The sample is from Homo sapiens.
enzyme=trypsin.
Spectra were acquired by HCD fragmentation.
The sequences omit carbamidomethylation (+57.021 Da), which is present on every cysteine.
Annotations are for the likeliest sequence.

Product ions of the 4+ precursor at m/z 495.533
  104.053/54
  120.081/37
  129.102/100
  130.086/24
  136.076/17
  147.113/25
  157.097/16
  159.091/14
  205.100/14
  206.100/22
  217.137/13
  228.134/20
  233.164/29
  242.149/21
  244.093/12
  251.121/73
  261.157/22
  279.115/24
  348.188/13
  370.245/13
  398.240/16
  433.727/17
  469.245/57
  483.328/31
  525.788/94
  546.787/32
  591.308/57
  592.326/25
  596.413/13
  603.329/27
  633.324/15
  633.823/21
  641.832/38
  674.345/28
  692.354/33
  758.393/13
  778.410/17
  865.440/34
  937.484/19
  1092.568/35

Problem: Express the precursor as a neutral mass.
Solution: Neutral mass: 1978.103 Da; formula: (m/z − 1.00728) × 4.

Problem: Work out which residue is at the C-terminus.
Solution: Lysine, symbol K.

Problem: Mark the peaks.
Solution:
129.102  y1-H2O
525.788  y10++
469.245  y9++
591.308  y11++
104.053  imm M
641.832  y12++
120.081  imm F
692.354  y13++
483.328  b5
233.164  b5-H2O++
147.113  y1
130.086  y1-NH3
261.157  y3
242.149  internal GAI
633.823  y12-NH3++ 13C
937.484  y9
433.727  y8++
633.324  y12-NH3++
596.413  b6
348.188  y4
370.245  b4

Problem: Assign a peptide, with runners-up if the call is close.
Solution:
1. LKGAILTTMLATRNFSGGK, confident, 99%
Probably mixed in: MFIGGLSWDTTKK [z=3] - b2 279.115, y5 592.326, y6 778.410, y7 865.440, y10 1092.568